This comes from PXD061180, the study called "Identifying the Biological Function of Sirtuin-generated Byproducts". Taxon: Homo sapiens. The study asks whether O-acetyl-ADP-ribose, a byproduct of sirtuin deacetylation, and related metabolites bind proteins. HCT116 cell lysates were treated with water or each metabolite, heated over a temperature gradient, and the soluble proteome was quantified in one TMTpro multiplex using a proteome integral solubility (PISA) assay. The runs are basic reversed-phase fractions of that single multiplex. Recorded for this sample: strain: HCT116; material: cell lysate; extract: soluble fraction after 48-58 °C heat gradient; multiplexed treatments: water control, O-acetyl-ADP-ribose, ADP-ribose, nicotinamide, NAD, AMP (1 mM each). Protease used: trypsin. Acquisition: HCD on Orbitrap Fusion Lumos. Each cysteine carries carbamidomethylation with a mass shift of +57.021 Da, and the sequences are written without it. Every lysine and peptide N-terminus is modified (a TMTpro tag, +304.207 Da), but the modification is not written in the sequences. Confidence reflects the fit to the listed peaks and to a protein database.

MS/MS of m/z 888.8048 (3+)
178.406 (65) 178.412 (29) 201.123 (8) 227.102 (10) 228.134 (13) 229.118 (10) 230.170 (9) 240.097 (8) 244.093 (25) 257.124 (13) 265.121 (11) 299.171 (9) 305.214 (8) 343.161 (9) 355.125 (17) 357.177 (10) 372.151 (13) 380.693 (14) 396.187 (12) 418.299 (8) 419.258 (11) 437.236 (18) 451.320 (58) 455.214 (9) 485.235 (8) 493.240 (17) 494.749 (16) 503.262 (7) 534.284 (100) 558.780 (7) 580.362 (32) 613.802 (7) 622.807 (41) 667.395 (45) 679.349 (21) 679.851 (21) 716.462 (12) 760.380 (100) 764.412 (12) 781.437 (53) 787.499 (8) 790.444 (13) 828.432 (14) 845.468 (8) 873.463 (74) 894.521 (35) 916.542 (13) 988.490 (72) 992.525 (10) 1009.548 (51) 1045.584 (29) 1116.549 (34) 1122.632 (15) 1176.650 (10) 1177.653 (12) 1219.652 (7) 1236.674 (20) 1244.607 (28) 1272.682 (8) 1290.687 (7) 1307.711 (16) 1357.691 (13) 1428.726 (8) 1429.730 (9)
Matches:
1. NDPELDQQLANLDLNSEK: near certain, 99%
Modifications: only the fixed ones
Monoisotopic mass: 2663.3899 Da
Mass error: +1.0 ppm
Share of listed intensity explained: 68%
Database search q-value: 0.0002
Protein: ATP-dependent RNA helicase DDX3Y (DDX3Y, O15523)
Position in protein: 8-25
Observed mass: 2663.393 Da
Stretches of unproven order: P3-E4
Peak identities: 760.380 -> b4, 534.284 -> b2, 873.463 -> b5, 988.490 -> b6, 451.320 -> y1, 781.437 -> y4, 1009.548 -> y6, 667.395 -> y3, 894.521 -> y5, 1116.549 -> b7, 580.362 -> y2, 1244.607 -> b8, 244.093 -> int. DQ, 1236.674 -> y8, 1307.711 -> y9, 1122.632 -> y7, 372.151 -> int. DQQ, 1357.691 -> b9, 228.134 -> int. NL, 257.124 -> int. QQ, 764.412 -> y4-NH3, 419.258 -> b1, 227.102 -> int. PE, 357.177 -> int. LDQ, 992.525 -> y6-NH3, 229.118 -> int. LD, 1429.730 -> b10 iso1, 455.214 -> int. DPEL, 343.161 -> int. NLD, 299.171 -> int. LAN, 845.468 -> a5, 305.214 -> cleaved tag, 1428.726 -> b10, 201.123 -> int. LD-CO, 485.235 -> int. LDQQ, 1219.652 -> y8-NH3, 1290.687 -> y9-NH3